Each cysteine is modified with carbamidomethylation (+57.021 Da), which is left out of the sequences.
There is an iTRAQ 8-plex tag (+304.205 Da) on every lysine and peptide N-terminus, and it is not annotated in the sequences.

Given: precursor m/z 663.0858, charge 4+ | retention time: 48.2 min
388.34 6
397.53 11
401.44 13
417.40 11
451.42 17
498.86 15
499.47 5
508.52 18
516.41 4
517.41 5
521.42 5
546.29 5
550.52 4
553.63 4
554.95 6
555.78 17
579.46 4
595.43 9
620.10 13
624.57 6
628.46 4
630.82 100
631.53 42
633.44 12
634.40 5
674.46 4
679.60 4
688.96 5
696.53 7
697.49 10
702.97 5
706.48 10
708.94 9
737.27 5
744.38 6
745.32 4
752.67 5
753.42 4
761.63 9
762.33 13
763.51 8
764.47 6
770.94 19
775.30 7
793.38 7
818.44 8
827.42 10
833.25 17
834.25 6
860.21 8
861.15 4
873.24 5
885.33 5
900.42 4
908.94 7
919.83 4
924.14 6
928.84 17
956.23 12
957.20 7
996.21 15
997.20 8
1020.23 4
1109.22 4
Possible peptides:
1. SELQAYIEQCQDSPTSGK, 0.99
Modifications: only the fixed ones; Calculated mass: 2648.3213 Da; Cleavages seen: 11 of 17; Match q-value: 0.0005; Source protein: Mucolipin TRP cation channel 1 (Mcoln1, D3ZRF9); Protein positions: 560-577
Peak labels:
- y5(2+), 397.53
- b5(2+), 417.40
- y1, 451.42
- y2, 508.52
- b2, 521.42
- y3, 595.43
- y9-H2O(2+), 633.44
- y4, 696.53
- y10-H2O(2+), 697.49
- y10(2+), 706.48
- b4-H2O, 744.38
- b4, 762.33
- b4 M+1, 763.51
- y11(2+), 770.94
- y5, 793.38
- y12(2+), 827.42
- b5, 833.25
- b5 M+1, 834.25
- y13(2+), 908.94
- b13(2+), 928.84

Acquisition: Material from Rattus rattus was analysed. Recorded for this sample: material: INS-1E insulinoma cells; strain: INS-1E. Proteins were proteolysed with trypsin. The peptide ions were fragmented by CID; the mass spectrometer was LTQ Orbitrap Velos. The fragment scans are low resolution (about ±0.5 m/z).